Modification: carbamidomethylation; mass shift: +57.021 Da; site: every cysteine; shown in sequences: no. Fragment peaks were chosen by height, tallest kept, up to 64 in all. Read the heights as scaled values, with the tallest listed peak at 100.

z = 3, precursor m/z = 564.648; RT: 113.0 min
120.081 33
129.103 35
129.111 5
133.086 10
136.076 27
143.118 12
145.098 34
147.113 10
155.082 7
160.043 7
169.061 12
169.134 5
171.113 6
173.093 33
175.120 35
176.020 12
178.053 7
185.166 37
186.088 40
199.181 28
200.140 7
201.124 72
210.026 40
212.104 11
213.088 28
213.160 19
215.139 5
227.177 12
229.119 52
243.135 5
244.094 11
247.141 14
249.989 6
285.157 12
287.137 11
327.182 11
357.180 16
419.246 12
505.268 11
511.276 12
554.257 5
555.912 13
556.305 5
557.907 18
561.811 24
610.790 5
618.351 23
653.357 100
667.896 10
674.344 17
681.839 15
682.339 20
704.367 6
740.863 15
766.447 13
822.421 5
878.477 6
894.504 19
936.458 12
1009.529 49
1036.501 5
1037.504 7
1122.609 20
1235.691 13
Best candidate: ATGQVLIDQLPHMLR
P(correct): 0.99
Mods: none
Calculated mass: 1690.9189 Da
Bond coverage: 11 of 14
Precursor neutral mass: 1690.922 Da
Order not shown by the fragments: A1-T2, G3-Q4, M13-L14
Fragment ions: 145.098 = a2; 155.082 = b2-H2O; 173.093 = b2; 175.120 = y1; 212.104 = b3-H2O; 285.157 = internal GQV; 287.137 = internal TGQ; 327.182 = y5^2+; 357.180 = internal IDQ; 419.246 = y3; 505.268 = y8^2+; 556.305 = y4; 561.811 = y9^2+; 618.351 = y10^2+; 653.357 = y5; 667.896 = y11^2+; 766.447 = y6; 894.504 = y7; 1009.529 = y8; 1122.609 = y9; 1235.691 = y10

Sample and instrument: Protein digestion was performed with trypsin. Spectra from Q Exactive.